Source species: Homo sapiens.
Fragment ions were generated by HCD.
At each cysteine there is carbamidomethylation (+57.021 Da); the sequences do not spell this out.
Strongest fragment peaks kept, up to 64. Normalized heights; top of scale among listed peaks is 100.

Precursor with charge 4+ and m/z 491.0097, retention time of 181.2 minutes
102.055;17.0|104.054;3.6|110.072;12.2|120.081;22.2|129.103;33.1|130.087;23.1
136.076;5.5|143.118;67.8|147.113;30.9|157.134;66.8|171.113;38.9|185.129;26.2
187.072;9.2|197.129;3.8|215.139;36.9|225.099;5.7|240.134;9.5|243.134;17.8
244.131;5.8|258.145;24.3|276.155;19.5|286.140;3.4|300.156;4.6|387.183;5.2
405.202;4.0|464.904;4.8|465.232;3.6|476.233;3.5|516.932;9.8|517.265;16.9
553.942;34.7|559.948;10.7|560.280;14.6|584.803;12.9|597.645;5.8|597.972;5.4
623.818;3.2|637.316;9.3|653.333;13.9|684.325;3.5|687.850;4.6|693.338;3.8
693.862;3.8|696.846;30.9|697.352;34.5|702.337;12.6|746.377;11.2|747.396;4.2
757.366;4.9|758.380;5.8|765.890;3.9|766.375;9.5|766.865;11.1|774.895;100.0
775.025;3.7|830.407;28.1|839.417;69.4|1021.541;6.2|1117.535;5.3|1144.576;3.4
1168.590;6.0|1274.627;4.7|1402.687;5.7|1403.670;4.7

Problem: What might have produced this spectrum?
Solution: VALEGVSHFFRELAEEK [near certain]

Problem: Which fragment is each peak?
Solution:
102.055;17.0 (immonium E)|104.054;3.6 (?)|110.072;12.2 (immonium H)|120.081;22.2 (immonium F)|129.103;33.1 (y1-18)|130.087;23.1 (y1-17)
136.076;5.5 (?)|143.118;67.8 (a2)|147.113;30.9 (y1)|157.134;66.8 (internal AL-28)|171.113;38.9 (b2)|185.129;26.2 (internal AL)
187.072;9.2 (internal EG)|197.129;3.8 (?)|215.139;36.9 (internal LE-28)|225.099;5.7 (internal SH)|240.134;9.5 (?)|243.134;17.8 (internal LE)
244.131;5.8 (internal GVS)|258.145;24.3 (y2-18)|276.155;19.5 (y2)|286.140;3.4 (internal EGV)|300.156;4.6 (internal LEG)|387.183;5.2 (y3-18)
405.202;4.0 (y3)|464.904;4.8 (y11^3+)|465.232;3.6 (?)|476.233;3.5 (y4)|516.932;9.8 (y13^3+)|517.265;16.9 (y13^3+ iso1)
553.942;34.7 (?)|559.948;10.7 (y14^3+)|560.280;14.6 (y14^3+ iso1)|584.803;12.9 (y9^2+)|597.645;5.8 (y15^3+)|597.972;5.4 (?)
623.818;3.2 (?)|637.316;9.3 (?)|653.333;13.9 (y10^2+)|684.325;3.5 (?)|687.850;4.6 (y11-18^2+)|693.338;3.8 (?)
693.862;3.8 (?)|696.846;30.9 (y11^2+)|697.352;34.5 (y11^2+ iso1)|702.337;12.6 (?)|746.377;11.2 (y12^2+)|747.396;4.2 (?)
757.366;4.9 (?)|758.380;5.8 (?)|765.890;3.9 (y13-18^2+)|766.375;9.5 (y13-17^2+)|766.865;11.1 (?)|774.895;100.0 (y13^2+)
775.025;3.7 (?)|830.407;28.1 (y14-18^2+)|839.417;69.4 (y14^2+)|1021.541;6.2 (y8)|1117.535;5.3 (?)|1144.576;3.4 (?)
1168.590;6.0 (y9)|1274.627;4.7 (?)|1402.687;5.7 (?)|1403.670;4.7 (?)

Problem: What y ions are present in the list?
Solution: y1, y2, y3, y4, y8, y9, y10, y11, y12, y13, y14 and y15.

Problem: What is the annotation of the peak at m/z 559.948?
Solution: The ion at m/z 559.948 is y14^3+, corresponding to the last 14 residues (EGVSHFFRELAEEK), charge 3+.

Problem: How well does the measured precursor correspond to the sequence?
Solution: +2.2 ppm, based on a calculated m/z of 491.0086.

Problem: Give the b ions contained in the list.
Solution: b2.